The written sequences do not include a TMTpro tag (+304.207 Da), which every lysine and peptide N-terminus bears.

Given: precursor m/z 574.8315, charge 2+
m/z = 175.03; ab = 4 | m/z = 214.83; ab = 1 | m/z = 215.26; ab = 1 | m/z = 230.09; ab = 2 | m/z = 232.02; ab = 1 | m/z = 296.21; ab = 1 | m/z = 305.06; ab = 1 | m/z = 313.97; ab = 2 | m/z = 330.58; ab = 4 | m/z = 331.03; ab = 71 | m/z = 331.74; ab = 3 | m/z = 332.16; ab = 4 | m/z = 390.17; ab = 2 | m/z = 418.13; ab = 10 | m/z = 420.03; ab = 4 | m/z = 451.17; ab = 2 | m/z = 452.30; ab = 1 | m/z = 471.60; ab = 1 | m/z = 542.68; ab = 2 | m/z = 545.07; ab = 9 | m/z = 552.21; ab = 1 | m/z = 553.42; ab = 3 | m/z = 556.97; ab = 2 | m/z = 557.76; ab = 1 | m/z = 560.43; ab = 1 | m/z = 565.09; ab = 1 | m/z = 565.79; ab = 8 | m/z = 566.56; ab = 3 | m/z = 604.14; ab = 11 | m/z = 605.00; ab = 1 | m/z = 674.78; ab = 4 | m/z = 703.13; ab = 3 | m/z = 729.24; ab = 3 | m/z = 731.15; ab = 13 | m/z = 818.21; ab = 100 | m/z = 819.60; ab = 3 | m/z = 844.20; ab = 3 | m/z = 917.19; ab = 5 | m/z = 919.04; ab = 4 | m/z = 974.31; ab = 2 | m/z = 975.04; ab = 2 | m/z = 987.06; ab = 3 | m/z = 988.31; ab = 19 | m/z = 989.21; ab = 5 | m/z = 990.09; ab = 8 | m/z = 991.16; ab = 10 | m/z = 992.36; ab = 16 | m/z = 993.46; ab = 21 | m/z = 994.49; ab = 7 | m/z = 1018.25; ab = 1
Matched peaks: 175.03 y1, 331.03 y3, 545.07 y5, 731.15 y7, 418.13 b1, 604.14 b3, 703.13 b4, 818.21 b5, 917.19 b6, 974.31 b7, 313.97 y3-17, 390.17 a1, 565.79 parent-18^2, 605.00 b3 iso1
Top hit: LGEVDVGR - 0.99
Molecular formula: C43[13C]7H86N12[15N]2O16
Calculated monoisotopic mass: 1147.6522 Da
Precursor error: -3.2 ppm
Share of listed intensity explained: 62%
Backbone bonds with an ion: 6 of 7
Protein: Putative gene 38 protein (38, O48394)
Position in protein: 34-41
Measured neutral mass: 1147.648 Da
Order taken from the database: G2-E3

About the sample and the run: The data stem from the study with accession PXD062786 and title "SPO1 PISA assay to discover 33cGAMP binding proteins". Source organism: Bacillus phage SPO1. Recorded for this sample: material: phage-infected cell lysate; extract: soluble protein after heat treatment (PISA); multiplexed conditions: buffer control, 3′3′-cGAMP 200 µM, 3′3′-cGG 200 µM; heat gradient 48–58 °C. Proteins were digested with trypsin. How were the spectra acquired? On Orbitrap Eclipse, using CID. The fragment scans are low resolution (about ±0.5 m/z).